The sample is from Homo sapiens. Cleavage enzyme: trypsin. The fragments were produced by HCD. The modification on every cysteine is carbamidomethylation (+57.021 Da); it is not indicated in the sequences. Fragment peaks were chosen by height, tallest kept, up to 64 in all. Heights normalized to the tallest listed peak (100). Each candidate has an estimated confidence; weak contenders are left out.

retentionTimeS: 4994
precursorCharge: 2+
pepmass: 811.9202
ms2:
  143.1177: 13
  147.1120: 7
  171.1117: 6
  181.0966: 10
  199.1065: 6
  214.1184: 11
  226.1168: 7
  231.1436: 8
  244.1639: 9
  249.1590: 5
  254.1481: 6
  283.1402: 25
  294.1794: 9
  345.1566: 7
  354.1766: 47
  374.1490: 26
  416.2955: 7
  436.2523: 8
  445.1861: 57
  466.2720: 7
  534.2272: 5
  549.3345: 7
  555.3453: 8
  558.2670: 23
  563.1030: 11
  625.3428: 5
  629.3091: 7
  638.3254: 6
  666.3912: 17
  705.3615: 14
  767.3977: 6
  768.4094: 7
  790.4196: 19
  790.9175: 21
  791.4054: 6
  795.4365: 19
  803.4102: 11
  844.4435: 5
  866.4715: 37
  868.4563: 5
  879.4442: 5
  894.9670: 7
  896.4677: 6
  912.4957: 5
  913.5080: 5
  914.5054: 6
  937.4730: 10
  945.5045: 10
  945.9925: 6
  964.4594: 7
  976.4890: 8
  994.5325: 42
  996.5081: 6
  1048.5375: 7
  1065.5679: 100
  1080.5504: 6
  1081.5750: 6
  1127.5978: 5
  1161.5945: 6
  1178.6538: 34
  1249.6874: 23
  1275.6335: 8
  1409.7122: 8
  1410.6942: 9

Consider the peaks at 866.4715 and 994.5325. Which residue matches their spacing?
That is a gap of 128.0610, so it matches glutamine (Q) (residue mass 128.0586).

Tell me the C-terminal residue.
It is lysine (K).

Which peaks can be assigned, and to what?
mz,ion
147.1120,y1+
214.1184,b2+
345.1566,int LCA
374.1490,b3+
445.1861,b4+
466.2720,y3+
558.2670,b5+
625.3428,y11++
629.3091,b6+
666.3912,y5+
705.3615,y12++
795.4365,y6+
803.4102,precursor-NH3++
866.4715,y7+
994.5325,y8+
1048.5375,y9-NH3+
1065.5679,y9+
1178.6538,y10+
1249.6874,y11+
1409.7122,y12+

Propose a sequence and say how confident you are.
[+43.0058]-GLCAIAQAESLRYK (confidence 99%)

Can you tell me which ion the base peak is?
m/z 1065.5679 is due to y9+, that is, the last 9 residues (AQAESLRYK), charge 1+.

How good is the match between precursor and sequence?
+0.8 ppm, based on a calculated m/z of 811.9196.

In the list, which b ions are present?
b2, b3, b4, b5 and b6.